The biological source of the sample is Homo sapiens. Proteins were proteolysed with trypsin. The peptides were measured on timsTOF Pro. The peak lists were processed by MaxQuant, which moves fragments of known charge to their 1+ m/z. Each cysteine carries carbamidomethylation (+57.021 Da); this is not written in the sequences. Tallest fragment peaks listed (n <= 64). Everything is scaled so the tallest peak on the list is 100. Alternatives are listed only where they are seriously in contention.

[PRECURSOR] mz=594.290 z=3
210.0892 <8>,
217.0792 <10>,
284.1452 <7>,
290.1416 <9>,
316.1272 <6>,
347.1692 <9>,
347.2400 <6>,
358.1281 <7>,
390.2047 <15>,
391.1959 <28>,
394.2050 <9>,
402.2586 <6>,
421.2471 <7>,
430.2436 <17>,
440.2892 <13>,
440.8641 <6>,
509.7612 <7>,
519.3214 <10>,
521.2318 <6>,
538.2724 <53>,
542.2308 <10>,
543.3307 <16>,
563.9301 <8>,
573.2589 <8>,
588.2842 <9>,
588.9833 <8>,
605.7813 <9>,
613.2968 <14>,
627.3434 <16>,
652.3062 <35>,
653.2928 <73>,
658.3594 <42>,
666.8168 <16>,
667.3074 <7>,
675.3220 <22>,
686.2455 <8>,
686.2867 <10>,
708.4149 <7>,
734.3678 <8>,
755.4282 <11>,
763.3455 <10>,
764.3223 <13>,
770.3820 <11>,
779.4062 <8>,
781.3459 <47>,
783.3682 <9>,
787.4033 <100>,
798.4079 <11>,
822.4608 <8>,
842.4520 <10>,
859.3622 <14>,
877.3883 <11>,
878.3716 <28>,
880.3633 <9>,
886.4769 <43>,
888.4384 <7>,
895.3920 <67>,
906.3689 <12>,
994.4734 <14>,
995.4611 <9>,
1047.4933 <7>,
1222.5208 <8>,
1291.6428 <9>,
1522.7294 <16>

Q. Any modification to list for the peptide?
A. Yes. Reportable: deamidation on N14.

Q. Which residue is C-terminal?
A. It is arginine (R).

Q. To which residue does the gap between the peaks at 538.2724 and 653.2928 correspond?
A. Gap of 115.0204 observed, consistent with residue mass 115.0269 for aspartate (D).

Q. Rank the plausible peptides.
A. MKGLIDEVNQDFTN(deam)R 98%

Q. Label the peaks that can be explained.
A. 290.14 y2+ | 391.20 y3+ | 394.21 b7++ | 430.24 b4+ | 521.23 y4-NH3+ | 538.27 y4+ | 543.33 b5+ | 588.28 prec-H2O+++ | 613.30 b11-H2O++ | 653.29 y5+ | 658.36 b6+ | 667.31 y11-H2O++ | 763.35 y6-H2O+ | 764.32 y6-NH3+ | 770.38 b7-NH3+ | 781.35 y6+ | 787.40 b7+ | 877.39 y7-H2O+ | 878.37 y7-NH3+ | 886.48 b8+ | 895.39 y7+ | 994.47 y8+

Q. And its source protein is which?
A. Fibrinogen alpha chain (FGA, P02671), residues 70 to 84.

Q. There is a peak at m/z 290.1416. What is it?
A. m/z 290.1416 is identified as y2+, representing the last 2 residues (NR), charge 1+.